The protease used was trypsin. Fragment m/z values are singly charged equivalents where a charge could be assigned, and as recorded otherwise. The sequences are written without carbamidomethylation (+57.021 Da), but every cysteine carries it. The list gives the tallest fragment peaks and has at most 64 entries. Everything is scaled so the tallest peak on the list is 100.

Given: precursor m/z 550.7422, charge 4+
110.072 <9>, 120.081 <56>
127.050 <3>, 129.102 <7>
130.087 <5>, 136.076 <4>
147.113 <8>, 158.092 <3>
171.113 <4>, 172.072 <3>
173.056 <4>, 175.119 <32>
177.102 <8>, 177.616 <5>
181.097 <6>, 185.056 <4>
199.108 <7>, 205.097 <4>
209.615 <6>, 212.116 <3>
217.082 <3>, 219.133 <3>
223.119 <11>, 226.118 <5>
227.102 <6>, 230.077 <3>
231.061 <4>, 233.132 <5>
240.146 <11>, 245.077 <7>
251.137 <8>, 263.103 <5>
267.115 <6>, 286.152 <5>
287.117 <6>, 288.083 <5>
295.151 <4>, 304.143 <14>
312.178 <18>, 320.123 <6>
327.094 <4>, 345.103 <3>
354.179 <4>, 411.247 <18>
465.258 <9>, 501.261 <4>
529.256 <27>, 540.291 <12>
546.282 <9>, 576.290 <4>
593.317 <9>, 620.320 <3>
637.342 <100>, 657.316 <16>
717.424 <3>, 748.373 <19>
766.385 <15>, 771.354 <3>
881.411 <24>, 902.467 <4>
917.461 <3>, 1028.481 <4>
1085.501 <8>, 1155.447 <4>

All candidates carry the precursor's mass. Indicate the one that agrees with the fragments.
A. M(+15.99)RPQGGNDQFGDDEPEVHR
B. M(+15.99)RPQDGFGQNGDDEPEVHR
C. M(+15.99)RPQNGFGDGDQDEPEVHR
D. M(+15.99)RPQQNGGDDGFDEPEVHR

Option D.

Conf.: secure, 98%
What each peak is: 110.072 (Imm-H), 120.081 (Imm-F), 158.092 (y_1-17), 172.072 (internal-NG), 173.056 (internal-GD), 175.119 (y_1), 177.102 (internal-GF-28), 199.108 (internal-EP-28), 205.097 (internal-GF), 217.082 (internal-DE-28), 226.118 (internal-PQ), 227.102 (internal-EP), 230.077 (internal-GGD), 231.061 (internal-DD), 240.146 (b_2-64), 245.077 (internal-DE), 263.103 (internal-FD), 287.117 (b_2-17), 288.083 (internal-GDD), 295.151 (y_2-17), 304.143 (b_2), 312.178 (y_2), 320.123 (internal-DGF), 345.103 (internal-GGDD), 354.179 (internal-PQQ), 411.247 (y_3), 465.258 (b_4-64), 501.261 (a_4), 529.256 (b_4), 540.291 (y_4), 593.317 (b_5-64), 620.320 (y_5-17), 637.342 (y_5), 657.316 (b_5), 748.373 (y_6-18), 766.385 (y_6), 771.354 (b_6), 881.411 (y_7), 1028.481 (y_8), 1085.501 (y_9), 1155.447 (b_11-17)